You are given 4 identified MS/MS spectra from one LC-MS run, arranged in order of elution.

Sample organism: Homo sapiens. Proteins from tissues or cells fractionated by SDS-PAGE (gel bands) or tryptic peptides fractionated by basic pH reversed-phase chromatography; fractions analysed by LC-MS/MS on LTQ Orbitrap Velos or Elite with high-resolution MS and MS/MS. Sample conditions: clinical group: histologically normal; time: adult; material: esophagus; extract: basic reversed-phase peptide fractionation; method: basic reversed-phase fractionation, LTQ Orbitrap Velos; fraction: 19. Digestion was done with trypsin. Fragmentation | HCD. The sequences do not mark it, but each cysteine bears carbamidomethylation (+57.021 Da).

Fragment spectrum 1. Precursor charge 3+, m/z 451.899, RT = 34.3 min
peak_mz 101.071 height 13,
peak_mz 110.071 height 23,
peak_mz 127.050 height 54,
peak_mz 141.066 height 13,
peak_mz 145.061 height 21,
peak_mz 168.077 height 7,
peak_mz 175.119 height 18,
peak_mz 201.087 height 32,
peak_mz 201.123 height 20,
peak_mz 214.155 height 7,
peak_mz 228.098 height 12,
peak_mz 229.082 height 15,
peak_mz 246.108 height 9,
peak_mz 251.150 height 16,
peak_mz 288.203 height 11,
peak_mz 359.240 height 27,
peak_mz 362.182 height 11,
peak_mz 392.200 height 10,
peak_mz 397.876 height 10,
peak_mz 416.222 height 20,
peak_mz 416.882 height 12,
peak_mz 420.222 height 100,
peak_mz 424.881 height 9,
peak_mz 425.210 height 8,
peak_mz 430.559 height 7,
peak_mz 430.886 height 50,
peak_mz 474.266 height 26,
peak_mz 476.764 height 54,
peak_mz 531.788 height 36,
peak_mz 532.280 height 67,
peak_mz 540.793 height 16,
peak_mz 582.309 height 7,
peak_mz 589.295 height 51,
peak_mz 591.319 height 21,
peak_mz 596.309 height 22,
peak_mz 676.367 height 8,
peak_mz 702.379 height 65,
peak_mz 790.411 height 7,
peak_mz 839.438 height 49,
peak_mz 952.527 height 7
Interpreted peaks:
| m/z | ion |
|---|---|
| 175.119 | y_1 +R |
| 288.203 | y_2 +L |
| 359.240 | y_3 +A |
| 474.266 | y_4 +D |
| 589.295 | y_5 +D |
| 702.379 | y_6 +L |
| 839.438 | y_7 +H |
| 420.222 | y_7++ |
| 952.527 | y_8 +L |
| 476.764 | y_8++ |
| 540.793 | y_9++ +Q |
| 591.319 | y_10++ +T |
| 531.788 | y_9-H2O++ |
| 532.280 | y_9-NH3++ |
| 582.309 | y_10-H2O++ |
| 145.061 | a_1 |
| 246.108 | a_2 |
| 251.150 | internal LH |
| 101.071 | Imm-Q |
| 110.071 | Imm-H |
Ranking:
1. (+43.01)-ETQLHLDDALR	high
Molecular formula: C56H92N18O21
Monoisotopic mass: 1352.6684 Da
Protein's organism: Homo sapiens
Residues the ladder does not order: none

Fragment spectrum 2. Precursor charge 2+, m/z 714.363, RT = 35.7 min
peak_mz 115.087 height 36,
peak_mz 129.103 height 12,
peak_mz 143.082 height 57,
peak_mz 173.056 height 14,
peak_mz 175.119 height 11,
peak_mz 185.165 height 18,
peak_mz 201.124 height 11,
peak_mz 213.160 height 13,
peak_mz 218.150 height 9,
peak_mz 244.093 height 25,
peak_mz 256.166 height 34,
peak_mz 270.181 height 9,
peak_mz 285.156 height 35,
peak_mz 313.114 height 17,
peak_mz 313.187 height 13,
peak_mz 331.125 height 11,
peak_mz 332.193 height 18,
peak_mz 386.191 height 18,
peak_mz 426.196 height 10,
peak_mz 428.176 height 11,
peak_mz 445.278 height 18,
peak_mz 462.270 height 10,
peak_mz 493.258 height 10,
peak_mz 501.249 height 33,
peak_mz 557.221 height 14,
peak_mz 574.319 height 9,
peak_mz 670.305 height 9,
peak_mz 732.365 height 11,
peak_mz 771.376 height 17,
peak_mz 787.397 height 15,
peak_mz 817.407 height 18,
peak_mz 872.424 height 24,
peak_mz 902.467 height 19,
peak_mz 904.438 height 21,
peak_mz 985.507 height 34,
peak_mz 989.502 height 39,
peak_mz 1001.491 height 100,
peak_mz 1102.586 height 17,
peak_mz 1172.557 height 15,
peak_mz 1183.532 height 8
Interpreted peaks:
| m/z | ion |
|---|---|
| 218.150 | y_2 +AK |
| 332.193 | y_3 +N |
| 445.278 | y_4 +L |
| 574.319 | y_5 +E |
| 817.407 | y_7 +NE |
| 904.438 | y_8 +S |
| 1001.491 | y_9 +P |
| 501.249 | y_9++ |
| 1172.557 | y_11 +GN |
| 143.082 | b_1 +(+43.01)-V |
| 256.166 | b_2 +L |
| 313.187 | b_3 +G |
| 129.103 | y_1-H2O |
| 201.124 | y_2-NH3 |
| 115.087 | a_1 |
| 244.093 | internal NE |
| 285.156 | internal LGN |
| 313.114 | internal SNE-H2O |
| 331.125 | internal SNE |
| 428.176 | internal PSNE |
| 557.221 | internal PSNEE |
| 670.305 | internal PSNEEL |
Ranking:
1. (+43.01)-VLGNPSNEELNAK	high
Molecular formula: C59H98N18O23
Monoisotopic mass: 1426.7052 Da
Protein's organism: Homo sapiens
Residues the ladder does not order: N7-E8, A12-K13

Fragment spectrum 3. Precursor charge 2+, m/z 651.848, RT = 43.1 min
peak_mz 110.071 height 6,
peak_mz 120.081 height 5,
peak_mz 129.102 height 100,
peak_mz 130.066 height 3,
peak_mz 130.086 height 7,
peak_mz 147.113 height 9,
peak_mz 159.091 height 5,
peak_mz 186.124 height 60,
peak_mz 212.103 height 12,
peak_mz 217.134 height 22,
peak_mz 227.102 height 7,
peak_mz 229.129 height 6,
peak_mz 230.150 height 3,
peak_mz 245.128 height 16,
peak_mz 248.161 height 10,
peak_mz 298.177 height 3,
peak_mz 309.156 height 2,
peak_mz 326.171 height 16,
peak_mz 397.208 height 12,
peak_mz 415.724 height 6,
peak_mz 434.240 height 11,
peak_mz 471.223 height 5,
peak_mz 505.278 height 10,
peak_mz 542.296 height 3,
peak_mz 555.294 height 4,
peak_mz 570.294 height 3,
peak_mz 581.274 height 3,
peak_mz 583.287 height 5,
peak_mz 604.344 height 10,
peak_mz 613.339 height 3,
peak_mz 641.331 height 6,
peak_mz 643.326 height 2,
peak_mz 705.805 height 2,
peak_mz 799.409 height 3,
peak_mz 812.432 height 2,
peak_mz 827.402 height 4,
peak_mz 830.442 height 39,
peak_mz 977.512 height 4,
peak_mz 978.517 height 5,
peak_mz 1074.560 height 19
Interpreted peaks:
| m/z | ion |
|---|---|
| 147.113 | y_1 +K |
| 248.161 | y_2 +T |
| 434.240 | y_3 +W |
| 505.278 | y_4 +A |
| 604.344 | y_5 +V |
| 830.442 | y_7 +PE |
| 415.724 | y_7++ |
| 977.512 | y_8 +F |
| 1074.560 | y_9 +P |
| 229.129 | b_2 +(+43.01)-GK |
| 129.102 | y_1-H2O |
| 130.086 | y_1-NH3 |
| 230.150 | y_2-H2O |
| 812.432 | y_7-H2O |
| 212.103 | b_2-NH3 |
| 309.156 | b_3-NH3 |
| 643.326 | prec-NH3++ |
| 326.171 | internal PEV |
| 397.208 | internal PEVA |
| 471.223 | internal PFPE |
| 570.294 | internal PFPEV |
| 583.287 | internal PEVAW |
| 641.331 | internal PFPEVA |
| 120.081 | Imm-F |
| 159.091 | Imm-W |
Ranking:
1. (+43.01)-GKPFPEVAWTK	high
Molecular formula: C62H91N15O16
Monoisotopic mass: 1301.6768 Da
Protein's organism: Homo sapiens
Residues the ladder does not order: G1-K2, P5-E6

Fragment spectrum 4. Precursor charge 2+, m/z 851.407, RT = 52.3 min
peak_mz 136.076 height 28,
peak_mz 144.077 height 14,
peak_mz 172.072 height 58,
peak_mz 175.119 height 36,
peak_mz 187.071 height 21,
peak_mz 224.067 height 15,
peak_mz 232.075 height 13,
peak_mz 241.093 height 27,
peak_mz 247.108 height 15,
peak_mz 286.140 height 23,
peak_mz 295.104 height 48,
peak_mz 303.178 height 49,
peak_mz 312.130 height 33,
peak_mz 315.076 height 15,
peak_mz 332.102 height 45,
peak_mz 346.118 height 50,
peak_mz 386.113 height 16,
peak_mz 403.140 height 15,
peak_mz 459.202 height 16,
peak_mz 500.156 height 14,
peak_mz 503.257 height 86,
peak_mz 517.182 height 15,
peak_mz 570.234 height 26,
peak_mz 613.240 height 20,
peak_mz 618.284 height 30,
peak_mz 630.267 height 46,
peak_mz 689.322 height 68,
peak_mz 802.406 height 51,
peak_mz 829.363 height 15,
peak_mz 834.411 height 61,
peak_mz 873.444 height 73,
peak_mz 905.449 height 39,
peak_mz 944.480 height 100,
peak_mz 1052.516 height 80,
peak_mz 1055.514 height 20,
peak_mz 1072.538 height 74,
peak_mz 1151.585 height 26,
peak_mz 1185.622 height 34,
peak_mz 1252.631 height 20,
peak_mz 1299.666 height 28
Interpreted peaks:
| m/z | ion |
|---|---|
| 175.119 | y_1 +R |
| 303.178 | y_2 +Q |
| 503.257 | y_4 +AE |
| 618.284 | y_5 +D |
| 689.322 | y_6 +A |
| 802.406 | y_7 +I |
| 873.444 | y_8 +A |
| 944.480 | y_9 +A |
| 1072.538 | y_10 +Q |
| 1185.622 | y_11 +L |
| 1299.666 | y_12 +N |
| 172.072 | b_1 +(+43.01)-Q |
| 332.102 | b_2 +C |
| 403.140 | b_3 +A |
| 517.182 | b_4 +N |
| 630.267 | b_5 +L |
| 829.363 | b_7 +QA |
| 1055.514 | y_10-NH3 |
| 315.076 | b_2-NH3 |
| 386.113 | b_3-NH3 |
| 500.156 | b_4-NH3 |
| 613.240 | b_5-NH3 |
| 144.077 | a_1 |
| 187.071 | internal AD |
| 232.075 | internal CA |
| 346.118 | internal CAN |
| 459.202 | internal CANL |
Ranking:
1. (+43.01)-QCANLQAAIADAEQR	high
Molecular formula: C67H112N24O26S
Monoisotopic mass: 1700.7900 Da
Residues the ladder does not order: A12-E13